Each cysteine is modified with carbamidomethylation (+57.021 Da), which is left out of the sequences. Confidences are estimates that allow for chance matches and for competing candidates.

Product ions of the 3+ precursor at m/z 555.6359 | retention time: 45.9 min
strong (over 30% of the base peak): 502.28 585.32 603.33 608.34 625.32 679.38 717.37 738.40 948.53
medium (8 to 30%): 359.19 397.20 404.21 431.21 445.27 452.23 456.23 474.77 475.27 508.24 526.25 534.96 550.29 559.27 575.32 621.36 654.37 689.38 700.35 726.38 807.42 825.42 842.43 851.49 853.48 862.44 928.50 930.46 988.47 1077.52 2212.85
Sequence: VRVM[+15.9949]TNPLLVESYK [confident]
Modifications: oxidation on M4; Calculated monoisotopic mass: 1663.8967 Da; Precursor mass error: -6.5 ppm; Explained intensity: 56%; Bonds covered: 8 of 13; Order not fixed by the main ion series: V1-M4, S12-K14
Peak assignments:
b6++: 359.19
y3: 397.20
y8++: 474.77
b4: 502.28
y4-H2O: 508.24
y4: 526.25
b5-H2O: 585.32
b5: 603.33
y5: 625.32
a6: 689.38
b6-NH3: 700.35
b6: 717.37
y6: 738.40
y7: 851.49
y8: 948.53
Probably mixed in: VIHLQM[+15.9949]SYAYANLK, charge 3, m/z 556.29; its peaks: y4 445.27, y5 608.34, y6 679.38, b7 825.42

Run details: Digestion enzyme: trypsin. Spectra from timsTOF Pro.